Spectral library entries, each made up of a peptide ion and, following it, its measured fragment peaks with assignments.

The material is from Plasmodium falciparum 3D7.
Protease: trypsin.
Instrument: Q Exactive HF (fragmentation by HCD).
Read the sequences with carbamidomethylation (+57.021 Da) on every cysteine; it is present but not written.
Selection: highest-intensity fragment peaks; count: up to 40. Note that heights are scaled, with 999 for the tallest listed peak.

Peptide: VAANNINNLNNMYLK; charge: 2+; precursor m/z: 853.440
120.081	273	?
129.103	553	y(1)-H2O
130.086	268	y(1)-NH3
136.076	999	Imm-Y
143.118	350	a(2)
144.081	269	?
147.113	561	y(1)
169.097	229	?
171.092	292	?
171.113	697	b(2)
186.087	347	internal-AN
200.140	270	internal-NI-CO
216.098	394	?
223.106	182	?
228.135	205	internal-NI
229.094	529	internal-NN
242.150	246	b(3)
244.166	236	?
249.161	355	?
257.124	271	internal-AAN
260.198	302	y(2)
284.175	205	?
312.170	226	?
323.134	223	?
325.151	183	?
340.163	263	?
342.175	250	internal-NNI
360.134	186	internal-NNM
409.154	184	internal-NMY
423.261	321	y(3)
425.213	225	?
440.228	389	?
651.325	485	y(5)-NH3
668.346	263	y(5)
669.334	193	?
782.381	295	y(6)
1009.515	178	y(8)
1106.511	177	?
1115.573	269	?
1123.549	356	y(9)
P(correct): 0.99

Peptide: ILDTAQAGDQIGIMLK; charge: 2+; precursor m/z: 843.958
120.081	223	?
129.103	425	y(1)-H2O
130.065	145	?
130.086	325	y(1)-NH3
136.076	999	?
141.102	280	?
147.113	449	y(1)
159.091	174	?
169.098	296	?
169.134	295	?
172.108	171	?
186.087	145	?
197.128	201	?
199.071	156	?
199.181	599	a(2)
200.103	173	?
217.083	255	?
227.176	340	b(2)
242.150	125	?
244.092	160	internal-AGD
260.197	229	y(2)
261.156	205	?
268.165	215	?
270.109	234	internal-DTA-H2O
283.139	429	?
288.119	116	internal-DTA
301.113	137	internal-GDQ
302.152	123	internal-GIM
312.154	250	?
342.201	169	b(3)
372.149	140	internal-QAGD
383.192	161	?
391.239	325	y(3)
401.203	114	internal-LDTA
561.343	475	y(5)
674.425	160	y(6)
785.458	113	y(7)-NH3
974.527	245	y(9)
1045.559	313	y(10)
1156.596	185	y(11)-NH3
P(correct): 0.99

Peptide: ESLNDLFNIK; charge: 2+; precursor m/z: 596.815
84.045	70	Imm-E-H2O
84.081	112	Imm-K-NH3
86.097	999	Imm-L/I
87.056	75	Imm-N
102.055	64	a(1)
110.072	277	?
120.081	228	Imm-F
126.055	73	?
129.102	96	y(1)-H2O
130.087	78	y(1)-NH3
136.076	62	?
147.113	149	y(1)
171.076	80	?
173.128	121	internal-SL-CO
181.061	44	?
189.087	78	a(2)
198.089	69	?
199.071	105	b(2)-H2O
199.180	73	?
200.139	84	internal-LN-CO
201.124	54	internal-SL
212.103	93	?
217.081	62	b(2)
220.473	148	?
228.134	46	internal-LN
230.077	75	internal-ND
239.113	68	?
260.197	89	y(2)
262.119	129	internal-FN
326.134	55	?
343.161	143	internal-LND
357.213	54	y(3)-NH3
374.240	104	y(3)
375.200	52	?
490.228	50	internal-NDLF
521.309	139	y(4)
541.224	53	b(5)-H2O
634.396	61	y(5)
749.422	52	y(6)
863.456	51	y(7)
P(correct): 0.99

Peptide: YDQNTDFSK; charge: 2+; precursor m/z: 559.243
84.045	177	Imm-Q-NH3
84.081	184	Imm-K-NH3
86.097	228	?
91.055	65	?
101.072	125	Imm-Q
102.055	96	?
110.072	94	?
119.050	57	?
120.081	89	Imm-F
129.066	125	?
129.102	203	y(1)-H2O
130.087	87	y(1)-NH3
133.061	29	?
136.076	999	Imm-Y
147.077	56	?
147.113	130	y(1)
175.119	48	?
207.113	34	?
216.099	49	internal-NT
216.135	34	y(2)-H2O
219.770	122	?
226.082	33	?
233.092	123	?
234.145	119	y(2)
240.097	79	?
244.093	55	internal-DQ
251.103	109	a(2)
258.109	47	?
279.097	58	b(2)
381.214	98	y(3)
441.173	38	?
442.158	38	?
496.241	44	y(4)
597.289	56	y(5)
711.328	57	y(6)
745.397	33	?
746.402	62	?
822.361	46	y(7)-NH3
859.497	33	?
954.409	41	y(8)
P(correct): 0.99

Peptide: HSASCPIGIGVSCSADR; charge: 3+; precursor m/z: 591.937
129.102	501	?
130.086	105	?
133.043	123	Imm-C(cam)
136.076	352	?
143.118	204	internal-IG-CO
147.113	187	?
158.092	151	y(1)-NH3
171.113	111	internal-IG
173.129	95	?
175.119	896	y(1)
183.149	426	?
197.127	112	?
207.112	97	?
215.138	110	?
220.555	774	?
220.578	110	?
225.097	216	b(2)
286.102	162	?
288.202	313	?
301.186	205	?
302.624	110	?
304.114	155	?
363.174	139	?
365.155	118	b(4)-H2O
383.165	154	b(4)
400.194	141	?
448.214	170	y(4)
452.187	225	?
525.186	314	b(5)-H2O
543.197	999	b(5)
573.298	106	?
608.248	195	y(5)
695.276	587	y(6)
794.346	205	y(7)
810.361	314	b(8)
851.367	888	y(8)
853.354	97	?
964.443	120	y(9)
980.463	95	b(10)
1021.471	517	y(10)
P(correct): 0.99